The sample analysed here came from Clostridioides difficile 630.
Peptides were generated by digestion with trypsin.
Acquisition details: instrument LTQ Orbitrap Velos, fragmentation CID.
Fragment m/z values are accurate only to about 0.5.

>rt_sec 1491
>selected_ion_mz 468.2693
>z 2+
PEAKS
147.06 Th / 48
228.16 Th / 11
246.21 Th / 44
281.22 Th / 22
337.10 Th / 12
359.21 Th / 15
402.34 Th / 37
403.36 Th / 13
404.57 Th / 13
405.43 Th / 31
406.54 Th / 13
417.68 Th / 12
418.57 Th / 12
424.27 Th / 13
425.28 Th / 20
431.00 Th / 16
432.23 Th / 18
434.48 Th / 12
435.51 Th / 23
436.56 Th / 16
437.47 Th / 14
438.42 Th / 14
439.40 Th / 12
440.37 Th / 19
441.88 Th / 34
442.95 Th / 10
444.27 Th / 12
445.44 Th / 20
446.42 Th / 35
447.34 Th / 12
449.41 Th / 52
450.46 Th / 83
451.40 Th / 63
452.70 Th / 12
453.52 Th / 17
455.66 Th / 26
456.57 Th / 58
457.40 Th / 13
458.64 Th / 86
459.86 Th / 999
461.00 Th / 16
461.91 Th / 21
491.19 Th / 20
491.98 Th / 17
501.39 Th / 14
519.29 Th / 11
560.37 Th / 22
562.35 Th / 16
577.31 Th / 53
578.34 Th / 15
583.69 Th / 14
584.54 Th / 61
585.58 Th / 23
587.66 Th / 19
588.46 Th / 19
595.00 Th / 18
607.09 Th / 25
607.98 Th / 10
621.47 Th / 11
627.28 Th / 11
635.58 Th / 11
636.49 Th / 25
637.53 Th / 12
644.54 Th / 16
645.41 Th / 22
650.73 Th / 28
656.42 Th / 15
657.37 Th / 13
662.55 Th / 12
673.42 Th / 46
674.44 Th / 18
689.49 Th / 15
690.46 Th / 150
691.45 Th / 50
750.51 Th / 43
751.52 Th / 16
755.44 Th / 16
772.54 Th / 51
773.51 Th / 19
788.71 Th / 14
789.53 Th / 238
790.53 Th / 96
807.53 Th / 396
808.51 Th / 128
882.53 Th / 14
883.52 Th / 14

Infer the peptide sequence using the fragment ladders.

Precursor neutral mass is 934.524 Da (m/z 468.2693, charge state 2+).

The y series is read from the C-terminus and starts from water plus a proton (19.018):
y1 147.06: +128.04 = K/Q
y2 246.21: +99.15 = V
y ion 636.49: +390.28 = a gap, not read here
y ion 750.51: +114.02 = N
y ion 807.53: +57.02 = G
MH+ - last y ion: 128.00 = K/Q

Starting from a proton (1.007), the b series reads from the N-terminus:
b ion 577.31: +576.30 = a gap, not read here
b ion 690.46: +113.15 = L/I
b ion 789.53: +99.07 = V
MH+ less water exceeds the last b ion by 127.99, corresponding to K/Q

Given the precursor mass, the b ion at 577.31 and the y ion at 636.49 break bonds that are 277.26 apart: tentatively N + Y, order unknown

So far the sequence reads (K/Q)GN[gap 277.26]LV(K/Q), with masses in place of the unread parts. L = Leu or Ile.

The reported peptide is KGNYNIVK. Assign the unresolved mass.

The gap of 277.26 is YN, calculated 277.106.
Total: 934.524 Da calculated, 934.524 Da from the precursor.

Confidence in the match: 0.99
Labelled peaks: 147.06 y1, 246.21 y2, 636.49 y5, 750.51 y6, 807.53 y7, 577.31 b5, 690.46 b6, 789.53 b7, 445.44 b4-H2O, 446.42 b4-NH3, 560.37 b5-NH3, 673.42 b6-NH3, 772.54 b7-NH3, 447.34 b4-NH3 isotope, 578.34 b5 isotope, 637.53 y5 isotope, 674.44 b6-NH3 isotope, 691.45 b6 isotope, 751.52 y6 isotope, 773.51 b7-NH3 isotope, 808.51 y7 isotope